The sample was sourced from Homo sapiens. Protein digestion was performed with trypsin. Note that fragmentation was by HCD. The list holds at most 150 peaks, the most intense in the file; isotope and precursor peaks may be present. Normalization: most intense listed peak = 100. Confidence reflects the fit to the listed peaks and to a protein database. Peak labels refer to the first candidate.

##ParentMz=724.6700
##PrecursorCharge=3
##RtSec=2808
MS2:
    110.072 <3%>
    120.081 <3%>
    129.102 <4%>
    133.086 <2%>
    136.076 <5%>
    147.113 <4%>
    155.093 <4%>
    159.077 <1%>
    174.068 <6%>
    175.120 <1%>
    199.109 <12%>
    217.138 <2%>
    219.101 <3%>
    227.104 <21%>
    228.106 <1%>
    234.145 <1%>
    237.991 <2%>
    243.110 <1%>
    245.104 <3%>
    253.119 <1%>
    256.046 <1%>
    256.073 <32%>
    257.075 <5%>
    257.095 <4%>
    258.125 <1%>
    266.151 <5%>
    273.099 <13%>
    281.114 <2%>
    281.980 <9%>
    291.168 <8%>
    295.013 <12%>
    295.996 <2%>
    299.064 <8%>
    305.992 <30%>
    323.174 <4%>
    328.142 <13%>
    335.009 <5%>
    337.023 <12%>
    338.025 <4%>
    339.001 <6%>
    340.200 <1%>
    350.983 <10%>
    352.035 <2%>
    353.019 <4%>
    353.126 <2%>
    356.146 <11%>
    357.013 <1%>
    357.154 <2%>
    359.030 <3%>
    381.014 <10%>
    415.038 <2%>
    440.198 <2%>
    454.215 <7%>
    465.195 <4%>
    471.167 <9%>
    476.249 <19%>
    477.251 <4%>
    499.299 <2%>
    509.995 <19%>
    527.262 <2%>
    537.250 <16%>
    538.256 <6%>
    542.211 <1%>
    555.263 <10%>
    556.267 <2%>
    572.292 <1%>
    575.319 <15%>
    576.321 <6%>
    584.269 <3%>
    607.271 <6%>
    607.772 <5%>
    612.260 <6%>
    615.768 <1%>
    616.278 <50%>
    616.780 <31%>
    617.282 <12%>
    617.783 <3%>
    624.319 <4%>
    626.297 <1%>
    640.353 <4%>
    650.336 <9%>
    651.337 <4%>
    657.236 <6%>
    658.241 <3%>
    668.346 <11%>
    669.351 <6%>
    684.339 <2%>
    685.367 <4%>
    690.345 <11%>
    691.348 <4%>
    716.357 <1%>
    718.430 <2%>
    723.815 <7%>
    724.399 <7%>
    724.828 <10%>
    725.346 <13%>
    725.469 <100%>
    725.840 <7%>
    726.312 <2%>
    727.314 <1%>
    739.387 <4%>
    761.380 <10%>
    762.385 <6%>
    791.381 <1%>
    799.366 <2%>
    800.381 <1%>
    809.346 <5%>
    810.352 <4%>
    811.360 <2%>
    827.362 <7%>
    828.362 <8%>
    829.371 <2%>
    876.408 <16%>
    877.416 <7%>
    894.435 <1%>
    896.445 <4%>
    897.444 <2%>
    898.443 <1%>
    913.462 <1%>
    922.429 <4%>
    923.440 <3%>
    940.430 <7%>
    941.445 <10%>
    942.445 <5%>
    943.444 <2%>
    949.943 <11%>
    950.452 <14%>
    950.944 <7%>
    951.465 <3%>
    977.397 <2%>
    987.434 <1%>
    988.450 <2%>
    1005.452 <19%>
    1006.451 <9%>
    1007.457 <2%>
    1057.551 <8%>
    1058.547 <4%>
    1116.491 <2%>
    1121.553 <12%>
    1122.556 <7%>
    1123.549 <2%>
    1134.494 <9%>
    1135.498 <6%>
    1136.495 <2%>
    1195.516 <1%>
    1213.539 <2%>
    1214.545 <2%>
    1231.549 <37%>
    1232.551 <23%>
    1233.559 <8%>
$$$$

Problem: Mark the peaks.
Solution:
- y1 +K, 147.113
- y2 +S, 234.145
- y3 +G, 291.168
- y5 +GQ, 476.249
- y6 +V, 575.319
- y7 +D, 690.345
- y8 +A, 761.380
- y9 +D, 876.408
- y10 +E, 1005.452
- y11 +E, 1134.494
- y12 +P, 1231.549
- y12++, 616.278
- b2 +AW, 258.125
- y1-H2O, 129.102
- y10-H2O, 987.434
- y11-H2O, 1116.491
- y12-H2O, 1213.539
- y12-H2O++, 607.271
- int GQG, 243.110
- int PPA, 266.151
- int PPAG, 323.174
- int PEE, 356.146
- int PEEDA, 542.211
- int PEEDAD, 657.236
- y5 iso1, 477.251
- y6 iso1, 576.321
- y12-H2O++ iso1, 607.772
- y12++ iso1, 616.780
- y12++ iso2, 617.282
- y12++ iso3, 617.783
- int PEEDAD iso1, 658.241
- y7 iso1, 691.348
- y8 iso1, 762.385
- y9 iso1, 877.416
- y10 iso1, 1006.451
- y10 iso2, 1007.457
- y11 iso1, 1135.498
- y11 iso2, 1136.495
- y12-H2O iso1, 1214.545
- y12 iso1, 1232.551
- y12 iso2, 1233.559

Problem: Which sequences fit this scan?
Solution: {"AWPPAGM(ox)TIPEEDADVGQGSK": 0.99}

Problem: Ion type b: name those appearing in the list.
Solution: b2.

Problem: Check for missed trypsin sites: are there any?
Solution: None were missed.

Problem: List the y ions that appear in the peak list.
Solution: y1, y2, y3, y5, y6, y7, y8, y9, y10, y11 and y12.

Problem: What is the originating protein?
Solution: Aryl hydrocarbon receptor nuclear translocator 2 (ARNT2, Q9HBZ2), residues 288 to 308.